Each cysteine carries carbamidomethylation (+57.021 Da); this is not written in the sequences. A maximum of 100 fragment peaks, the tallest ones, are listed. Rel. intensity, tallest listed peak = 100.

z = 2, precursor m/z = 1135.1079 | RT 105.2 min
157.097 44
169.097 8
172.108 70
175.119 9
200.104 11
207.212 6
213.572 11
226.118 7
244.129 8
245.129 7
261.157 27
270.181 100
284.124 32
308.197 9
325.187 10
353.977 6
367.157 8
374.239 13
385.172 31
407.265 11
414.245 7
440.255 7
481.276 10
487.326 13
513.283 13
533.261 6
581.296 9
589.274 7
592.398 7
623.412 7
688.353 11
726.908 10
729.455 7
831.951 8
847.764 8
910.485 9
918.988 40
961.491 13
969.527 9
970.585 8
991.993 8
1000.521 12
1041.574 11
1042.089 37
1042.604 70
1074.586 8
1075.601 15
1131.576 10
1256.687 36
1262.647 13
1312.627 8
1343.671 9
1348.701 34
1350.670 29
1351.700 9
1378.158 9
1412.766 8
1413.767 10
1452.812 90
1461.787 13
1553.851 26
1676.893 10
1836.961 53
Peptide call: [Carbamyl]-LLYPADTPVGNDQLLEILNK
ID confidence: almost certain, 99%
Alternatives: none in contention
Molecular formula: C102H165N25O33; Calculated monoisotopic mass: 2268.2002 Da; Explained intensity: 50%; Bond coverage: 11 of 19; Organism: Homo sapiens; Order taken from the database: P4-D6, P8-V9, G10-D12, Q13-L14, L15-E16, N19-K20
Peak identities: 157.097 b1 | 169.097 PA internal | 244.129 y2-17 | 261.157 y2 | 270.181 b2 | 284.124 PAD internal | 374.239 y3 | 385.172 PADT internal | 487.326 y4 | 581.296 PADTPV internal | 726.908 y13^2 | 729.455 y6 | 910.485 y17-17^2 | 918.988 y17^2 | 970.585 y8 | 991.993 y18-17^2 | 1000.521 y18^2 | 1256.687 y11 | 1452.812 y13 | 1553.851 y14 | 1836.961 y17

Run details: The sample was sourced from Homo sapiens. Proteolysis was carried out with trypsin. Ion dissociation was performed by HCD.